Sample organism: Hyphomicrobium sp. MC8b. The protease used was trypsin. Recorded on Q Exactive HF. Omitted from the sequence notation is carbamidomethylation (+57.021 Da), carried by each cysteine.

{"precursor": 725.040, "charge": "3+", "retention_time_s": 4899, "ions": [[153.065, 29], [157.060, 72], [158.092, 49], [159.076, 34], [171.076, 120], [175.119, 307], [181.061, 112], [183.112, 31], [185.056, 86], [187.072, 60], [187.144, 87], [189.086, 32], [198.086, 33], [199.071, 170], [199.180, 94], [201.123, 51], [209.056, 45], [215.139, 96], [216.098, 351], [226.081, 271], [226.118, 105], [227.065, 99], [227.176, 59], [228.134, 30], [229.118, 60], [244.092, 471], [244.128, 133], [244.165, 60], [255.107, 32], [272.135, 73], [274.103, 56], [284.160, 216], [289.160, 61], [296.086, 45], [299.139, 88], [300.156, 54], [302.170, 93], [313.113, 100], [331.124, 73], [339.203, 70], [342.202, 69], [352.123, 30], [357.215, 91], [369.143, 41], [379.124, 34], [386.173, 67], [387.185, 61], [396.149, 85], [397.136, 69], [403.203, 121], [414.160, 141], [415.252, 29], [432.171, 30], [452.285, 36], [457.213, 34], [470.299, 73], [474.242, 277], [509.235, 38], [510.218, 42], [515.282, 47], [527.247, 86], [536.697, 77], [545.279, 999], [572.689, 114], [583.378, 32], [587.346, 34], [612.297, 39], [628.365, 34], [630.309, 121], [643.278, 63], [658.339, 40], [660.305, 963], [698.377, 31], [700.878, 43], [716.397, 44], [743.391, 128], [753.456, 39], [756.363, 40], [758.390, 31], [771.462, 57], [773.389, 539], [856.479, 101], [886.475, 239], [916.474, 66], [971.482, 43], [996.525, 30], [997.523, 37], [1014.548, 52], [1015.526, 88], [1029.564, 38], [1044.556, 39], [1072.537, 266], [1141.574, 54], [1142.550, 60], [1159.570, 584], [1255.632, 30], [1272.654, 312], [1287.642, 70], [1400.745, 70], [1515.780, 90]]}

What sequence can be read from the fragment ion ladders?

The precursor has m/z 725.040 and charge 3+, which gives a neutral mass of 2172.098 Da.

y series, read from the C-terminus, beginning at water plus a proton (19.018):
y1 175.119: +156.101 = R
y2 289.160: +114.041 = N
y3 403.203: +114.043 = N
y4 474.242: +71.039 = A
y5 545.279: +71.037 = A
y6 660.305: +115.026 = D
y7 773.389: +113.084 = L/I
y8 886.475: +113.086 = L/I
y9 1015.526: +129.051 = E
y10 1072.537: +57.011 = G
y11 1159.570: +87.033 = S
y12 1272.654: +113.084 = L/I
y14 1515.780: +243.126 = a gap, perhaps D + K, or R + S
Beyond the last y ion, up to the whole peptide (MH+): 657.33 = unidentified residues

b series | from N-terminus | start H+ (1.007):
b2 244.092: +243.085 = a gap, perhaps D + Q, or E + N, or G + W
b3 331.124: +87.032 = S
b4 432.171: +101.047 = T
b6 658.339: +226.168 = perhaps L/I + L/I
b? 1014.548: +356.209 = unidentified residues
b? 1287.642: +273.094 = a gap, perhaps S + W

Reading, N- to C-terminus: [gap 243.085]ST[gap 226.168][gap 243.126]LSGELLDAANNR (unresolved stretches are given as masses). L stands for leucine or isoleucine, which have the same mass.

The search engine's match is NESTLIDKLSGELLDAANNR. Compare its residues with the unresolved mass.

- NE: calculated 243.086, observed 243.085
- LI: calculated 226.168, observed 226.168
- DK: calculated 243.122, observed 243.126
Its calculated mass is 2172.102 Da, and the precursor gives 2172.098.

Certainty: very high
Marked peaks:
158.09 → y1-NH3
159.08 → GE-CO internal
171.08 → ST-H2O internal
175.12 → y1
183.11 → LS-H2O internal
187.07 → GE internal
187.14 → TL-CO internal
189.09 → ST internal
199.18 → LI-CO internal
201.12 → LS internal
215.14 → TL internal
216.10 → a2
226.08 → b2-H2O
227.07 → b2-NH3
227.18 → LI internal
229.12 → ID internal
244.09 → b2
244.13 → DK internal
272.14 → y2-NH3
274.10 → SGE internal
284.16 → STL-H2O internal
289.16 → y2
300.16 → GEL internal
302.17 → STL internal
313.11 → b3-H2O
331.12 → b3
342.20 → LID internal
357.22 → IDK internal
386.17 → y3-NH3
387.19 → LSGE internal
403.20 → y3
414.16 → b4-H2O
415.25 → STLI internal
432.17 → b4
457.21 → y4-NH3
470.30 → LIDK internal
474.24 → y4
527.25 → b5-H2O
545.28 → y5
643.28 → y6-NH3
658.34 → b6
660.31 → y6
756.36 → y7-NH3
758.39 → y14(2+)
773.39 → y7
886.48 → y8
996.53 → b9-H2O
997.52 → b9-NH3
1014.55 → b9
1015.53 → y9
1072.54 → y10
1141.57 → b11-NH3
1142.55 → y11-NH3
1159.57 → y11
1255.63 → y12-NH3
1272.65 → y12
1287.64 → b12
1515.78 → y14